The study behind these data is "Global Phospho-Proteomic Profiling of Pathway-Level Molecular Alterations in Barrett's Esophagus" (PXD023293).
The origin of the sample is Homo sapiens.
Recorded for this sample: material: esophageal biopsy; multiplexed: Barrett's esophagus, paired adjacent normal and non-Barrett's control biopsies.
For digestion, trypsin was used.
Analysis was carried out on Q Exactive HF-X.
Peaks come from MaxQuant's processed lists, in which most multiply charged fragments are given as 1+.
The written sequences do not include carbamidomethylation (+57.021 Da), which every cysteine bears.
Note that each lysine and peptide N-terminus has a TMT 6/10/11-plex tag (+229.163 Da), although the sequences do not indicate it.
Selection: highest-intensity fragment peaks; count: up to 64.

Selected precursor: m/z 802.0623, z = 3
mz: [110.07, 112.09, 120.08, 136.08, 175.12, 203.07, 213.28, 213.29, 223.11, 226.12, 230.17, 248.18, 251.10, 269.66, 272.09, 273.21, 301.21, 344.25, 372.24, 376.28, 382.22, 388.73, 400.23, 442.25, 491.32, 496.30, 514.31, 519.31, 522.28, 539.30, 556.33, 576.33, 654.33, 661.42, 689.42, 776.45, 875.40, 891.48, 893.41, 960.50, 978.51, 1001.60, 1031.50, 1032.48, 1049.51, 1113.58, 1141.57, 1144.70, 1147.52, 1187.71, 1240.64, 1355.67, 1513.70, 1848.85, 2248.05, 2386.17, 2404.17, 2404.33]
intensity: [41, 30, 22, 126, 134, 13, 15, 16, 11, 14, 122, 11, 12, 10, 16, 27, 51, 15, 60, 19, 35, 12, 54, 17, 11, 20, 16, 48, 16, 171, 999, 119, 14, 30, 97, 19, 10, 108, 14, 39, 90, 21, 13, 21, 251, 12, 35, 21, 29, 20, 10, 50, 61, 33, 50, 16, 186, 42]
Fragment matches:
| m/z | ion |
|---|---|
| 175.12 | y1 |
| 556.33 | y4 |
| 1049.51 | y9 |
| 1513.70 | y13 |
| 301.21 | b1 |
| 372.24 | b2 |
| 519.31 | b3 |
| 576.33 | b4 |
| 689.42 | b5 |
| 776.45 | b6 |
| 891.48 | b7 |
| 978.51 | b8 |
| 1141.57 | b9 |
| 1240.64 | b10 |
| 1355.67 | b11 |
| 1848.85 | b16 |
| 442.25 | y3-17 |
| 539.30 | y4-17 |
| 654.33 | y5-17 |
| 1031.50 | y9-18 |
| 1032.48 | y9-17 |
| 1147.52 | y10-17 |
| 960.50 | b8-18 |
| 273.21 | a1 |
| 344.25 | a2 |
| 491.32 | a3 |
| 661.42 | a5 |
| 1113.58 | a9 |
| 2404.17 | parent |
| 203.07 | internal-SD |
| 223.11 | internal-SY-28 |
| 226.12 | internal-PQ |
| 251.10 | internal-SY |
| 382.22 | internal-PQR |
| 112.09 | imm(R-17) |
| 120.08 | imm(F) |
| 136.08 | imm(Y) |
| 230.17 | whole tag |
Hits: {"AAFGISDSYVDGSSFDPQRR": "99%"}
PTMs: only the fixed ones; Elemental formula: C102[13C]4H159N28[15N]O35; Theoretical neutral mass: 2403.1658 Da; Explained intensity: 88%; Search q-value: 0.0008; From protein: Serine/arginine repetitive matrix protein 2 (SRRM2, Q9UQ35); Residues whose order the peaks leave open: G12-D16, P17-R19